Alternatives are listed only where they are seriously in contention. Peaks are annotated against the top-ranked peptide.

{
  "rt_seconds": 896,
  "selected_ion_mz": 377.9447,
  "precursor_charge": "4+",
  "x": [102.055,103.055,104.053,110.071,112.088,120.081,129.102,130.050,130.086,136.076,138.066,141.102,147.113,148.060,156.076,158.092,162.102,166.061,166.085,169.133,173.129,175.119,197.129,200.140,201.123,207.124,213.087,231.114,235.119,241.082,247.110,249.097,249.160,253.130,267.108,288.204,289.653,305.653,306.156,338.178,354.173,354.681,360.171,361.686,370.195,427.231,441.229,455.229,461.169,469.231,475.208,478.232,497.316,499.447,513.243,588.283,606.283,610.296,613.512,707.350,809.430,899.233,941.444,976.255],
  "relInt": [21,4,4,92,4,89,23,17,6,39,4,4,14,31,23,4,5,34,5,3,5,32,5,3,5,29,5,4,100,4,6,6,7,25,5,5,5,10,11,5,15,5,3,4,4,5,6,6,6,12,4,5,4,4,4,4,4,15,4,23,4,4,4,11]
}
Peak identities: imm. H at 110.071, imm. Y at 136.076, y1-H2O at 138.066, y1 at 156.076, a2 at 169.133, b2 at 197.129, y2-H2O at 235.119, y2 at 253.130, y5 2+ at 305.653, y6 2+ at 354.173, b8-H2O 2+ at 441.229, int(PPPY) at 455.229, int(PHPH) at 469.231, y4 at 513.243, y10 2+ at 588.283, y5 at 610.296, y6 at 707.350
Putative peptide: VPHPHPHPPPYPH
Conf.: very high
Not ruled out: none found
Monoisotopic mass: 1507.7473 Da
Precursor mass error: +1.6 ppm
Intensity explained: 45%
Bond coverage: 7 of 12
From protein: Scaffold attachment factor B2 (SAFB2, Q14151)
Protein positions: 936-948

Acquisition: The sample derives from Homo sapiens. Sample details: method: Q Exactive, LC-MS/MS. How were the ions fragmented? By HCD.